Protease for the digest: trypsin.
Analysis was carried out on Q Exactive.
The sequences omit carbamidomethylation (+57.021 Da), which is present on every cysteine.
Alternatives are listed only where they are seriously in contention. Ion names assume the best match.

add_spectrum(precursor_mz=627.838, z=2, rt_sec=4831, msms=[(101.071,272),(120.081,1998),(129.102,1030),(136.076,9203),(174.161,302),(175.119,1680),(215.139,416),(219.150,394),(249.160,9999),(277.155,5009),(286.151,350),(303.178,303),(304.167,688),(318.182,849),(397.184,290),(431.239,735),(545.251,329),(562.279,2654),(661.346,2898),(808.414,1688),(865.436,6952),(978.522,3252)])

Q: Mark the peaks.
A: 175.119 [y1 +R], 303.178 [y2 +Q], 431.239 [y3 +Q], 562.279 [y4 +M], 661.346 [y5 +V], 808.414 [y6 +F], 865.436 [y7 +G], 978.522 [y8 +I], 277.155 [b2 +LY], 286.151 [y2-17], 545.251 [y4-17], 249.160 [a2], 304.167 [GFV internal], 318.182 [IGF internal], 101.071 [imm. Q], 120.081 [imm. F], 136.076 [imm. Y]

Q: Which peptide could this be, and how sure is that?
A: LYIGFVMQQR (prob. 99%)